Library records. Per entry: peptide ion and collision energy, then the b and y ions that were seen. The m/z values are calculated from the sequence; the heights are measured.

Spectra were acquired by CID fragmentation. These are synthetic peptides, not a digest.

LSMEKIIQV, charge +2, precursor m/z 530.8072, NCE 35
201.12 [0.16] b2
246.14 [0.15] y2
295.15 [0.01] b5++
332.16 [0.01] b3
359.23 [0.06] y3
365.23 [0.06] y6++
408.24 [0.03] b7++
430.75 [0.40] y7++
461.21 [0.09] b4
472.27 [1.00] b8++
472.31 [1.00] y4
474.27 [0.21] y8++
589.30 [0.07] b5
600.41 [0.09] y5
702.39 [0.11] b6
729.45 [0.14] y6
815.47 [0.46] b7
860.49 [0.27] y7
943.53 [0.15] b8
947.52 [0.07] y8

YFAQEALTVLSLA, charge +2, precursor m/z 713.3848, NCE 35
203.14 [0.05] y2
290.17 [0.15] y3
311.14 [0.18] b2
382.18 [0.07] b3
403.26 [0.43] y4
502.32 [0.07] y5
510.23 [0.26] b4
603.37 [0.65] y6
639.28 [1.00] b5
787.49 [0.20] y8
823.40 [0.13] b7
916.53 [0.18] y9
924.45 [0.08] b8
1023.51 [0.65] b9
1044.59 [0.20] y10
1115.63 [0.12] y11
1136.60 [0.48] b10
1223.63 [0.14] b11
1262.70 [0.03] y12

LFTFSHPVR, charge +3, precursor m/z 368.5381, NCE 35
175.12 [0.05] y1
186.12 [0.02] y3++
261.16 [0.23] b2
274.19 [0.01] y2
298.17 [0.04] y5++
362.21 [0.03] b3
371.24 [0.01] y3
422.23 [1.00] y7++
465.25 [0.01] b8++
495.76 [0.17] y8++
508.30 [0.01] y4
509.28 [0.01] b4
595.33 [0.01] y5
596.31 [0.01] b5
733.37 [0.01] b6

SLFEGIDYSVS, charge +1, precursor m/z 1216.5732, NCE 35
348.19 [0.01] b3
455.21 [0.01] y4
477.23 [0.03] b4
534.26 [0.07] b5
570.24 [0.02] y5
647.34 [0.30] b6
683.32 [0.02] y6
740.35 [0.06] y7
762.37 [0.29] b7
869.39 [0.13] y8
925.43 [0.94] b8
1012.46 [0.64] b9
1016.46 [0.21] y9
1111.53 [1.00] b10
1129.54 [0.03] y10

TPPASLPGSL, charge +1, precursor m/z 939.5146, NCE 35
276.16 [0.01] y3
296.16 [0.01] b3
367.20 [0.03] b4
373.21 [0.18] y4
454.23 [0.02] b5
486.29 [0.07] y5
567.31 [1.00] b6
573.32 [0.01] y6
644.36 [0.01] y7
664.37 [0.03] b7
721.39 [0.04] b8
741.41 [0.21] y8
808.42 [0.16] b9
838.47 [0.08] y9

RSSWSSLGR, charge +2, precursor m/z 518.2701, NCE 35
175.12 [0.22] y1
232.14 [0.05] y2
244.14 [0.04] b2
259.13 [0.02] b4++
260.15 [0.01] y5++
331.17 [0.07] b3
345.22 [0.07] y3
346.16 [0.01] b6++
353.19 [0.01] y6++
396.70 [0.01] y7++
431.21 [0.02] b8++
432.26 [0.10] y4
440.22 [0.01] y8++
604.28 [0.17] b5
691.32 [0.37] b6
705.37 [0.19] y6
792.40 [0.46] y7
804.40 [0.63] b7
861.42 [0.75] b8
879.43 [1.00] y8

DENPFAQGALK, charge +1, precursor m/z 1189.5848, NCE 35
359.12 [0.01] b3
388.26 [0.10] y4
456.17 [0.03] b4
516.31 [0.17] y5
587.35 [0.22] y6
603.24 [0.02] b5
674.28 [0.13] b6
734.42 [0.03] y7
802.34 [0.20] b7
831.47 [1.00] y8
859.36 [0.17] b8
930.40 [0.68] b9
945.52 [0.61] y9
1043.48 [0.51] b10
1074.56 [0.87] y10

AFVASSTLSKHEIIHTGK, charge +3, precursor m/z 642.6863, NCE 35
204.13 [0.01] y2
219.11 [0.12] b2
278.17 [0.01] y5++
305.18 [0.03] y3
318.18 [0.07] b3
389.22 [0.03] b4
399.23 [0.01] y7++
442.24 [0.63] y4
467.76 [0.05] y8++
476.25 [0.03] b5
531.81 [0.02] y9++
555.32 [0.04] y5
563.28 [0.02] b6
565.30 [0.07] b11++
575.32 [0.05] y10++
629.82 [0.19] b12++
631.86 [0.06] y11++
664.33 [0.03] b7
668.41 [0.05] y6
682.39 [0.07] y12++
686.37 [0.04] b13++
725.90 [0.13] y13++
742.91 [0.05] b14++
769.42 [0.60] y14++
777.41 [0.01] b8
797.45 [0.08] y7
804.94 [0.90] y15++
811.44 [0.04] b15++
854.47 [1.00] y16++
861.96 [0.04] b16++
928.01 [0.01] y17++
934.51 [0.03] y8
992.54 [0.01] b10
1062.61 [0.01] y9
1149.64 [0.01] y10
1258.64 [0.01] b12
1262.72 [0.01] y11
1484.81 [0.01] b14

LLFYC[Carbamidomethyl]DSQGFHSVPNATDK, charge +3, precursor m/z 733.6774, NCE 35
227.18 [0.04] b2
262.14 [0.01] y2
323.16 [0.01] y6++
363.19 [0.01] y3
374.24 [0.04] b3
416.21 [0.01] y8++
434.22 [0.01] y4
484.74 [0.01] y9++
537.31 [0.09] b4
548.27 [0.02] y5
558.28 [0.01] y10++
586.79 [0.06] y11++
645.32 [0.06] y6
650.82 [0.02] y12++
684.81 [0.01] b11++
694.33 [0.08] y13++
697.34 [0.04] b5
728.32 [0.01] b12++
744.39 [0.01] y7
751.85 [0.10] y14++
777.86 [0.01] b13++
812.36 [0.01] b6
826.38 [0.01] b14++
831.86 [0.36] y15++
883.40 [0.01] b15++
899.40 [0.01] b7
913.39 [0.46] y16++
918.92 [0.01] b16++
968.48 [0.01] y9
969.45 [0.02] b17++
986.93 [1.00] y17++
1026.96 [0.01] b18++
1027.46 [0.01] b8
1043.47 [0.02] y18++
1084.48 [0.01] b9
1115.55 [0.01] y10
1231.55 [0.01] b10
1300.63 [0.01] y12
1368.60 [0.01] b11
1387.66 [0.01] y13

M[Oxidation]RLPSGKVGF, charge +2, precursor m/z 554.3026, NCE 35
166.09 [0.06] y1
223.11 [0.08] y2
297.67 [0.01] y6++
301.16 [0.01] b5++
304.14 [0.05] b2
322.18 [0.08] y3
329.67 [0.01] b6++
346.19 [0.01] y7++
393.72 [0.14] b7++
402.73 [0.20] y8++
417.23 [0.13] b3
443.25 [1.00] b8++
450.27 [0.06] y4
471.76 [0.35] b9++
480.78 [0.14] y9++
507.29 [0.03] y5
514.28 [0.15] b4
594.32 [0.03] y6
601.31 [0.23] b5
658.33 [0.17] b6
691.38 [0.08] y7
786.43 [0.39] b7
804.46 [0.04] y8
885.50 [0.03] b8
942.52 [0.02] b9
960.56 [0.01] y9

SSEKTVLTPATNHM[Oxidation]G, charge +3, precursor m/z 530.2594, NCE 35
175.07 [0.01] b2
223.07 [0.01] y2
288.12 [0.01] y5++
304.11 [0.01] b3
323.63 [0.01] y6++
360.13 [0.01] y3
372.16 [1.00] y7++
373.21 [0.08] b7++
422.68 [0.13] y8++
423.73 [0.27] b8++
432.21 [0.01] b4
472.26 [0.03] b9++
474.18 [0.05] y4
479.23 [0.02] y9++
507.78 [0.09] b10++
533.26 [0.01] b5
558.30 [0.03] b11++
575.22 [0.07] y5
579.28 [0.01] y11++
615.32 [0.01] b12++
632.33 [0.02] b6
643.33 [0.01] y12++
646.26 [0.04] y6
683.85 [0.01] b13++
707.85 [0.02] y13++
743.31 [0.27] y7
745.41 [0.10] b7
751.37 [0.01] y14++
757.37 [0.01] b14++
844.36 [0.02] y8
846.46 [0.39] b8
943.51 [0.01] b9
957.45 [0.01] y9
1014.55 [0.01] b10

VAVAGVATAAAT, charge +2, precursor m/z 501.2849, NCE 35
171.11 [0.11] b2
191.10 [0.17] y2
262.14 [0.04] y3
270.18 [0.29] b3
333.18 [0.12] y4
341.22 [0.56] b4
398.24 [0.67] b5
434.22 [0.22] y5
497.31 [0.01] b6
568.35 [0.22] b7
604.33 [0.08] y7
661.35 [0.60] y8
669.39 [0.16] b8
732.39 [0.55] y9
740.43 [0.21] b9
811.47 [0.40] b10
831.46 [0.09] y10
882.50 [1.00] b11
902.49 [0.01] y11

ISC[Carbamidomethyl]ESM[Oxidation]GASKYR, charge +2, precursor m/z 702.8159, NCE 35
201.12 [0.01] b2
338.18 [0.21] y2
341.19 [0.01] y6++
361.15 [0.02] b3
414.71 [0.01] y7++
458.22 [0.05] y8++
466.28 [0.13] y3
490.20 [0.08] b4
522.74 [0.02] y9++
534.23 [0.01] b10++
553.31 [0.34] y4
577.23 [0.03] b5
602.76 [1.00] y10++
615.76 [0.01] b11++
624.35 [0.10] y5
646.27 [1.00] y11++
681.37 [0.45] y6
724.26 [0.02] b6
781.29 [0.02] b7
828.40 [0.20] y7
852.32 [0.14] b8
915.44 [0.48] y8
939.35 [0.03] b9
1044.48 [0.21] y9
1067.45 [0.06] b10
1204.51 [0.10] y10
1230.51 [0.09] b11
1291.54 [0.02] y11